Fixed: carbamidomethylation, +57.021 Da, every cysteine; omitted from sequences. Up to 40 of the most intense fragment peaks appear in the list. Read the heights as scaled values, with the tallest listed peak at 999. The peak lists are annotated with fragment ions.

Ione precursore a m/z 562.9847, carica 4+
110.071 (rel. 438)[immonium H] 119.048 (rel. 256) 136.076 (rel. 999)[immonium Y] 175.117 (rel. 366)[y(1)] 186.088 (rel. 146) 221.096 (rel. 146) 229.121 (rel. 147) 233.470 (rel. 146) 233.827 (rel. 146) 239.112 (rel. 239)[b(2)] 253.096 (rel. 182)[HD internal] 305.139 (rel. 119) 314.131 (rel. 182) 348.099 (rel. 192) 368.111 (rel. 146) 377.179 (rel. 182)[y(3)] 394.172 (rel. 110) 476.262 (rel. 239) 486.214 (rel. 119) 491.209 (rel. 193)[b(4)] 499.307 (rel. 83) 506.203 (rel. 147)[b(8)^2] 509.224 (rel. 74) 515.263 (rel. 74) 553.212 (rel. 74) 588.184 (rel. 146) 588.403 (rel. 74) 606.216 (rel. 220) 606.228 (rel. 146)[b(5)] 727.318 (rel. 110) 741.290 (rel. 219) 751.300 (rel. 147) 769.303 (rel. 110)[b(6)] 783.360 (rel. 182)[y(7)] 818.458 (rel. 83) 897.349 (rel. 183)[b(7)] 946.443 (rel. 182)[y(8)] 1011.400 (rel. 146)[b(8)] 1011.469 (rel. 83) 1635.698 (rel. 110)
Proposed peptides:
1. HTHDDYQNYEYGYSVSDR [firm, 99%]
Intensity explained: 51% | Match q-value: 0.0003 | Residues whose order the peaks leave open: H1-T2, H3-D4, Y9-E10, G12-V15, S16-D17

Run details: Organism(s): Escherichia coli. Sample details: extract: phosphopeptide enrichment. The proteins had been digested by trypsin. MS/MS acquired on TripleTOF 5600.